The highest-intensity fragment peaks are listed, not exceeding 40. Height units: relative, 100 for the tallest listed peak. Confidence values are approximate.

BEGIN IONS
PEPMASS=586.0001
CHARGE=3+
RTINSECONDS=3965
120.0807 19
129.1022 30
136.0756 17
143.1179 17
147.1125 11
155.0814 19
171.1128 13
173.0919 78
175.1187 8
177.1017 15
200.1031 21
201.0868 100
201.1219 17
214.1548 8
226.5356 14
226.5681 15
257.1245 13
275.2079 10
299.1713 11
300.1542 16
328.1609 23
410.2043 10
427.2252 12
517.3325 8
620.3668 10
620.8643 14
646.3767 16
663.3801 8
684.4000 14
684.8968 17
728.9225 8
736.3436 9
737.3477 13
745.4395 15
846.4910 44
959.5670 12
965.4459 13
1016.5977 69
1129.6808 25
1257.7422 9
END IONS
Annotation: 147.1125 = y1+ +K, 275.2079 = y2+ +K, 517.3325 = y4+ +EL, 646.3767 = y5+ +E, 745.4395 = y6+ +V, 846.4910 = y7+ +T, 959.5670 = y8+ +I, 1016.5977 = y9+ +G, 1129.6808 = y10+ +I, 1257.7422 = y11+ +Q, 728.9225 = y13++ +AQ, 201.0868 = b2+ +AE, 300.1542 = b3+ +V, 129.1022 = y1-H2O+, 620.3668 = y11-H2O++, 620.8643 = y11-NH3++, 684.4000 = y12-H2O++, 684.8968 = y12-NH3++, 173.0919 = a2+, 143.1179 = int VA-CO, 171.1128 = int VA, 200.1031 = int AQ, 201.1219 = int TV, 257.1245 = int QQ, 299.1713 = int VAQ, 328.1609 = int AQQ
Proposed sequence: AEVAQQIGITVEELKK (near certain, 99%)
Modified residues: none
Elemental formula: C77H134N20O26
Calculated mass: 1754.9778 Da
Explained intensity: 78%
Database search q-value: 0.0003
From protein: Pyruvate, phosphate dikinase (CBS1_01605, A0ABX5QQD2)
Location: 641-656
Taxon: Fervidobacterium changbaicum
Peptide ends: one end was not made by the enzyme
Order not shown by the fragments: A1-E2, A4-Q5, E13-L14

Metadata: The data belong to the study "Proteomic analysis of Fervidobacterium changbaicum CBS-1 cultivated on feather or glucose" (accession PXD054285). The material is from Fervidobacterium changbaicum. The protein sample was treated with trypsin for digestion. Analysis was carried out on Orbitrap Exploris 480.